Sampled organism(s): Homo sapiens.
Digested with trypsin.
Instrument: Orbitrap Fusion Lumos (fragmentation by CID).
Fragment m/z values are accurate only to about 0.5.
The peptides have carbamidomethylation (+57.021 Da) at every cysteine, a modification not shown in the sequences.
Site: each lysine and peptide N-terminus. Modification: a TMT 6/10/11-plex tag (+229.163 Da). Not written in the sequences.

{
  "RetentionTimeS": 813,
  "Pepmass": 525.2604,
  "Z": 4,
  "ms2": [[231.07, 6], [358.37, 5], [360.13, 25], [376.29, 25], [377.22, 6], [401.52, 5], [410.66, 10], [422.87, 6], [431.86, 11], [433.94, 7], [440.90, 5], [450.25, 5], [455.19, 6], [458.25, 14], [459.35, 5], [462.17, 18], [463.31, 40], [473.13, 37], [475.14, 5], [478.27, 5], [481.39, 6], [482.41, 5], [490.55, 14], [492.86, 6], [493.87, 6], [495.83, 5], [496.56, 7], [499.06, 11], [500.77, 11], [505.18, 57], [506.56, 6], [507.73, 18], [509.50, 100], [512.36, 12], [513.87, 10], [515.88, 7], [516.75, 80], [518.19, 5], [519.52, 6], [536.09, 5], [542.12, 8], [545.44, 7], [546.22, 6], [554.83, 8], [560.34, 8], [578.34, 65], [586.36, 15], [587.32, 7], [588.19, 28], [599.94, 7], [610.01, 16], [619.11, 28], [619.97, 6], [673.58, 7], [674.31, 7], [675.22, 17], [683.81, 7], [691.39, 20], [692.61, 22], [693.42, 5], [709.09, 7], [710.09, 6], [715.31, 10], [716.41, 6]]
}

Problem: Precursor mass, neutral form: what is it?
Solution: 2097.012 Da, the result of (m/z minus 1.00728) times 4.

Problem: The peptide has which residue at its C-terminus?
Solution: The residue is arginine (R).

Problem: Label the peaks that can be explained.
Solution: y4 at 478.27, y8(2+) at 490.55, y10(2+) at 619.11, y11(2+) at 692.61, y11(3+) at 462.17, y12(3+) at 505.18, b2 at 458.25, b3 at 586.36, b4 at 715.31, b7(2+) at 560.34, y3-17 at 360.13, b2 isotope at 459.35, b3 isotope at 587.32, b4 isotope at 716.41

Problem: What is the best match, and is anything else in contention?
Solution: {"LDQEM[Oxidation]EQLNHHTTTR": "99%"}

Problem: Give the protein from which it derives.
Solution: DNA repair protein RAD50 (RAD50, Q92878), residues 521 to 535.

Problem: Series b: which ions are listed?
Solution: b2, b3, b4 and b7.